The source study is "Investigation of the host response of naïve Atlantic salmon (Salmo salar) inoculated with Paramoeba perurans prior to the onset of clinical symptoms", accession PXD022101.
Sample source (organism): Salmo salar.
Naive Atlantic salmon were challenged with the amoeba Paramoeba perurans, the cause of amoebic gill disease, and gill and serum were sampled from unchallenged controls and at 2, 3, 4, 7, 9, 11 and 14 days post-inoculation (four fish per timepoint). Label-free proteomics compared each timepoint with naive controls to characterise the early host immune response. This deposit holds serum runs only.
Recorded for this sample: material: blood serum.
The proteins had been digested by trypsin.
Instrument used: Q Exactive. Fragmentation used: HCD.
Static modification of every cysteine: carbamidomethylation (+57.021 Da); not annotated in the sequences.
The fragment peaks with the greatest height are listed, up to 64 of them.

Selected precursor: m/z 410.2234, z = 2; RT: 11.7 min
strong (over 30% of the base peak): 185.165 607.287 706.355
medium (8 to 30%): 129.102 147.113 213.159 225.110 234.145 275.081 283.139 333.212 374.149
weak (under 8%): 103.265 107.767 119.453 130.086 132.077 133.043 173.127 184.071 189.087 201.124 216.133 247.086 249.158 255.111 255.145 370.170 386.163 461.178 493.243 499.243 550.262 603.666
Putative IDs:
1. IVGGCVSK	99%
Modifications: only the fixed ones
Elemental formula: C34H62N10O11S
Calculated mass: 818.4320 Da
Precursor error: +0.3 ppm
Matched intensity: 82%
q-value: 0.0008
Order not shown by the fragments: none
Peak identities: 185.165 -> a2 | 607.287 -> y6 | 706.355 -> y7 | 275.081 -> int(GGC) | 234.145 -> y2 | 213.159 -> b2 | 129.102 -> y1-H2O | 374.149 -> int(VGGC) | 333.212 -> y3 | 147.113 -> y1 | 133.043 -> C(cam) immonium | 550.262 -> y5 | 216.133 -> y2-H2O | 493.243 -> y4 | 130.086 -> y1-NH3